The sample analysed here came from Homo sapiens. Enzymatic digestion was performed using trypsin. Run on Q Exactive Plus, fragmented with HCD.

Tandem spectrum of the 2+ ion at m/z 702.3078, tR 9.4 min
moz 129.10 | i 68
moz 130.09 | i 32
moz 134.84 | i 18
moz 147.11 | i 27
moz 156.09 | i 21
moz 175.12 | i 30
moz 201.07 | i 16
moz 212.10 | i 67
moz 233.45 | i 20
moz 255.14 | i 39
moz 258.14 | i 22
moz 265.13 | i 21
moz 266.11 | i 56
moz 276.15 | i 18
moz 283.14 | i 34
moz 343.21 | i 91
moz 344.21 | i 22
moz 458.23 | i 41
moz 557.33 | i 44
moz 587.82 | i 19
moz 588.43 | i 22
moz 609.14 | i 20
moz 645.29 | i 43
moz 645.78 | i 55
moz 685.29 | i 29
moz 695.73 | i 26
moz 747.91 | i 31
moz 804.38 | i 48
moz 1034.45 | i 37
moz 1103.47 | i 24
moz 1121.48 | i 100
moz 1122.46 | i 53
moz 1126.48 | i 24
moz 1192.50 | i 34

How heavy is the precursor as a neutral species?
Multiplying (m/z − 1.00728) by 2 gives a neutral mass of 1402.601 Da.

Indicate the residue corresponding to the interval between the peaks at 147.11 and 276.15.
The residue mass of glutamate (E) is 129.04, which matches the gap of 129.04.

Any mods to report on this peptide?
Yes; deamidation on N5 and carbamidomethylation on C8.

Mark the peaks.
y1 147.11; y2 276.15; y5 557.33; y7 804.38; y9 1034.45; y10 1121.48; y11 1192.50; y12^2 645.29; b2 212.10; b3 283.14; y1-H2O 129.10; y1-NH3 130.09; y2-H2O 258.14; y10-H2O 1103.47; b3-H2O 265.13; b3-NH3 266.11; a3 255.14; y12^2 isotope 645.78

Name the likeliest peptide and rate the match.
NPASN[Deamidated]DSC[Carbamidomethyl]PALEK
ID confidence: almost certain

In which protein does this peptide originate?
Junctophilin-1 (JPH1, Q9HDC5), residues 619 to 631.

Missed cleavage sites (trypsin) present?
Count: 0.